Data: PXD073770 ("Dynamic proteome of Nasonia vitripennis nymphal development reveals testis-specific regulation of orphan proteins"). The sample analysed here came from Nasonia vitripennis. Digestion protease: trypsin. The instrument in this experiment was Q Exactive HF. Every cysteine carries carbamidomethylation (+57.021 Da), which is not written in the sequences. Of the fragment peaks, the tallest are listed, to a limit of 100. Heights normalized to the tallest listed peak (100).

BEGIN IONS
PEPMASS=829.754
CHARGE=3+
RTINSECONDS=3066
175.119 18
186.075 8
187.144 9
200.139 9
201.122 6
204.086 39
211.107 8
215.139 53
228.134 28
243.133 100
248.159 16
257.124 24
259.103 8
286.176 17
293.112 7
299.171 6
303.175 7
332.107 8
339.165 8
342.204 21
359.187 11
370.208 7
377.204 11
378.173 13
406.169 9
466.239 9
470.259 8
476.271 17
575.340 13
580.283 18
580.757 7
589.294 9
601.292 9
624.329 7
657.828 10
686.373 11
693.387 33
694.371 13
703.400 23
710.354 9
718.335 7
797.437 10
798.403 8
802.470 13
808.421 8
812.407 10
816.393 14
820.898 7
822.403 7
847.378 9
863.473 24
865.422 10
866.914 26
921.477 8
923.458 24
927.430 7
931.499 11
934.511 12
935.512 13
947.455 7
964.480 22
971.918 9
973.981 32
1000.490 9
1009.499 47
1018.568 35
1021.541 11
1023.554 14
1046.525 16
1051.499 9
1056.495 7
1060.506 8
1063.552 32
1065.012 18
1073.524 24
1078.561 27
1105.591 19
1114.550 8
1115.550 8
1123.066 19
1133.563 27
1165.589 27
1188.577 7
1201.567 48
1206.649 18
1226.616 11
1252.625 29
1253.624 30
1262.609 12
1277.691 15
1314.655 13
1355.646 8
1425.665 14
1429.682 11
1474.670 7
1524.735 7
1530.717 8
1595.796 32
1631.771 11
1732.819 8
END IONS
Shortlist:
* IEVQATLTTTDLPEKEEANEQK | 99%
Modifications: none | Formula: C105H175N27O42 | Monoisotopic mass: 2486.2388 Da | Share of listed intensity explained: 36% | Cleavages seen: 14 of 21 | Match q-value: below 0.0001
Annotated peaks: {"215.139": "a2", "243.133": "b2", "286.176": "internal-ATL", "299.171": "internal-VQA", "342.204": "b3", "470.259": "b4", "589.294": "y5", "601.292": "y10²⁺", "624.329": "b6-H2O", "657.828": "y11²⁺", "718.335": "y6", "816.393": "y14²⁺", "847.378": "y7", "866.914": "y15²⁺", "923.458": "y16²⁺", "973.981": "y17²⁺", "1000.490": "y18-H2O²⁺", "1009.499": "y18²⁺", "1065.012": "y19-NH3²⁺", "1073.524": "y19²⁺", "1114.550": "y20-NH3²⁺", "1123.066": "y20²⁺", "1201.567": "y10", "1314.655": "y11", "1429.682": "y12", "1530.717": "y13", "1631.771": "y14", "1732.819": "y15"}